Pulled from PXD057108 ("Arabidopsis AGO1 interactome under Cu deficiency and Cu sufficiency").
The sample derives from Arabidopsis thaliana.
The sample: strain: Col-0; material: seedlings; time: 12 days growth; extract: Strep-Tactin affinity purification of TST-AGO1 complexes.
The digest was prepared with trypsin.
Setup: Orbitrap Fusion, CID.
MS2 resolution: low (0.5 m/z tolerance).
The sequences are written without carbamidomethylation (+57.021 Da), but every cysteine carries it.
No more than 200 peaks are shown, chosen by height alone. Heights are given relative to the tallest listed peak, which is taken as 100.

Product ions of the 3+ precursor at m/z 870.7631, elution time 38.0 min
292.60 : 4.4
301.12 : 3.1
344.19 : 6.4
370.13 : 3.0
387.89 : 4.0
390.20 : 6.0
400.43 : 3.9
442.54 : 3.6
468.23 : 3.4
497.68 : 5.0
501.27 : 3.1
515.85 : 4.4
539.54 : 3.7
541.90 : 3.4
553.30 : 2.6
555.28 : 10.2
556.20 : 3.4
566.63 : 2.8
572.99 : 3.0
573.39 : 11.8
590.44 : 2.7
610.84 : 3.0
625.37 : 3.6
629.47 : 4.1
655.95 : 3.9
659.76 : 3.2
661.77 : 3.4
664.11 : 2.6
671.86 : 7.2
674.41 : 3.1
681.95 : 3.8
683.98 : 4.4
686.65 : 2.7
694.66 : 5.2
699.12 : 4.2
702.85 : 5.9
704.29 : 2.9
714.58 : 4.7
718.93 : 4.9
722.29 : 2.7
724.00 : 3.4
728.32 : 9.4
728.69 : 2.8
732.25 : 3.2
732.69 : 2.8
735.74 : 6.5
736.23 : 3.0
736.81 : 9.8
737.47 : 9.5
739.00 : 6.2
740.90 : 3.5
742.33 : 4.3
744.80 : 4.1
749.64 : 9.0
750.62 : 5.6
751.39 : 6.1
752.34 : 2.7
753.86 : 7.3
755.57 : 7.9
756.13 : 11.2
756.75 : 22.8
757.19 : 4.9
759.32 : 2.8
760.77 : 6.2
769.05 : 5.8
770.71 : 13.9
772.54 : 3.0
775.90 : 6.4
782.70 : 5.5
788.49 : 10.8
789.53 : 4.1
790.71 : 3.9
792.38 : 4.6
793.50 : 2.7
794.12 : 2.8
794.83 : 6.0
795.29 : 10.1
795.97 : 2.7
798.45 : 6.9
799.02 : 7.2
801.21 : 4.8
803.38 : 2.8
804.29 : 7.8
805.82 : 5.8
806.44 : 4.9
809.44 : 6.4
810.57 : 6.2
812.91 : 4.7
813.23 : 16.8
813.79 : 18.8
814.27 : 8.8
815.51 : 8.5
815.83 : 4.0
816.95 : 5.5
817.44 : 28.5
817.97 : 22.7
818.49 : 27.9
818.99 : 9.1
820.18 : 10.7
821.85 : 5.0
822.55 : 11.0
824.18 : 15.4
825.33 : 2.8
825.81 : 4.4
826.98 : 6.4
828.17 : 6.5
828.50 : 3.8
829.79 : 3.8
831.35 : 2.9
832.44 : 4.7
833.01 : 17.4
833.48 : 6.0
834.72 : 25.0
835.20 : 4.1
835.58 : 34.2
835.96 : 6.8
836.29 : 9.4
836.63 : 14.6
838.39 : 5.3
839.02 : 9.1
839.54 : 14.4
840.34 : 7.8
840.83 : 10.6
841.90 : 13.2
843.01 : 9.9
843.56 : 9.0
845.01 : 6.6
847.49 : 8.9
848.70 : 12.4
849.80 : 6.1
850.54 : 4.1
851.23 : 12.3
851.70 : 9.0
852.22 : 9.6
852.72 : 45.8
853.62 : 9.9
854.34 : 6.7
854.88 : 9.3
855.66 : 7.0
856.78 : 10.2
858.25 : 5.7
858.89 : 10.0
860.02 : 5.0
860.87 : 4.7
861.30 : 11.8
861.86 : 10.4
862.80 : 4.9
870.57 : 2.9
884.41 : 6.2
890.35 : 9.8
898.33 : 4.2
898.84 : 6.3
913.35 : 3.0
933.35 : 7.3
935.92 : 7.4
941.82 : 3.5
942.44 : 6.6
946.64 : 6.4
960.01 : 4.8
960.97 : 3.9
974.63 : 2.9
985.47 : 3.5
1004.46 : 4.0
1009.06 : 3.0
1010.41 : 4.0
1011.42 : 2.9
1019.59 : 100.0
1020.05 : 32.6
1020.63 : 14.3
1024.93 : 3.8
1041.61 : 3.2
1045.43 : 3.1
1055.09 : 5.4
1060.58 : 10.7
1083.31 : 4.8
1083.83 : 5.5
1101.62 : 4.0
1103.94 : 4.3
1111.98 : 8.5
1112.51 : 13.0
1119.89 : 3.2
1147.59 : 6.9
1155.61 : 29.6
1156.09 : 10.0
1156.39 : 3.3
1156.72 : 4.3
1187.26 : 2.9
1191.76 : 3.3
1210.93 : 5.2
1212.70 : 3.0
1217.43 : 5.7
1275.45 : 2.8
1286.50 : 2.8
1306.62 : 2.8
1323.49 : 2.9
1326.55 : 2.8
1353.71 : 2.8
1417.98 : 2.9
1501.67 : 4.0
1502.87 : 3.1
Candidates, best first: {"SAAASGQPAGQVLHSTSGGMSPQVQTR": "99%"}
Molecular formula: C106H176N36O39S; Calculated mass: 2609.2616 Da; Precursor error: +2.2 ppm; Cleavages seen: 9 of 26; Measured neutral mass: 2609.267 Da; Order not fixed by the main ion series: G6-Q7, P8-L13, H14-T16, M20-S21, P22-R27
Ion assignments:
1019.59,y20(2+)
1155.61,y23(2+)
833.01,b19(2+)
841.90,y26(3+)
1112.51,y22(2+)
573.39,b7
1060.58,y10
555.28,b7-18
736.81,y14(2+)
728.32,y6
1147.59,y11
301.12,b4